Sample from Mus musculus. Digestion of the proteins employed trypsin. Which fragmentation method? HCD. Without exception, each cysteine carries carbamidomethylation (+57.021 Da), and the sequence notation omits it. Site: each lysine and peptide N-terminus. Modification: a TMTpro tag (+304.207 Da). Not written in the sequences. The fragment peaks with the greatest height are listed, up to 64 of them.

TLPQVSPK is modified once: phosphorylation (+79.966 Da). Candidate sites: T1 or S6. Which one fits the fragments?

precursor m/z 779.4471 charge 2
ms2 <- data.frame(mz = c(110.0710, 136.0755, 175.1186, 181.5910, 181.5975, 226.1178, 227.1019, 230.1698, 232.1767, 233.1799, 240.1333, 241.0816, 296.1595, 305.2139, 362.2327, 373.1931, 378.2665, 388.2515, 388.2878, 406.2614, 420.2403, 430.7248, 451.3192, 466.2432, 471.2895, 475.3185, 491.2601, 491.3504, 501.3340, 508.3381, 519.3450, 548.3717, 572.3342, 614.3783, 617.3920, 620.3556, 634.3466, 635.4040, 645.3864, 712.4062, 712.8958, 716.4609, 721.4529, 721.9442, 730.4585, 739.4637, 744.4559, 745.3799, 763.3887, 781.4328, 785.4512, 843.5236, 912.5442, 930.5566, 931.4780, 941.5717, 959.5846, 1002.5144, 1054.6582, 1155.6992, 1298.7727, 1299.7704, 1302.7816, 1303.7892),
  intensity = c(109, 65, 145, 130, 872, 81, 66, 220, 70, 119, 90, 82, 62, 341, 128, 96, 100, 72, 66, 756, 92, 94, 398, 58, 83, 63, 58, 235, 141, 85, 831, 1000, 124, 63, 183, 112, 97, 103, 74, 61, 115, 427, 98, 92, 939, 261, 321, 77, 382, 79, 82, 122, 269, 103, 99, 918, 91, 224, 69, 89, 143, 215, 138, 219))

Localized to S6: TLPQVS(+79.97)PK. What is seen for b(1) at 406.2614, b(2) at 519.3450 and b(4) at 744.4559 fits S6 and does not fit T1.

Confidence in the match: very strong
Identified fragments: 226.1178 [internal PQ], 305.2139 [whole tag], 378.2665 [a(1)], 406.2614 [b(1)], 451.3192 [y(1)], 471.2895 [y(6)-H3PO4 2+], 491.3504 [a(2)], 501.3340 [b(2)-H2O], 519.3450 [b(2)], 548.3717 [y(2)], 617.3920 [y(3)-H3PO4], 716.4609 [y(4)-H3PO4], 730.4585 [precursor-H3PO4 2+], 744.4559 [b(4)], 843.5236 [b(5)], 912.5442 [b(6)-H3PO4], 941.5717 [y(6)-H3PO4], 1054.6582 [y(7)-H3PO4]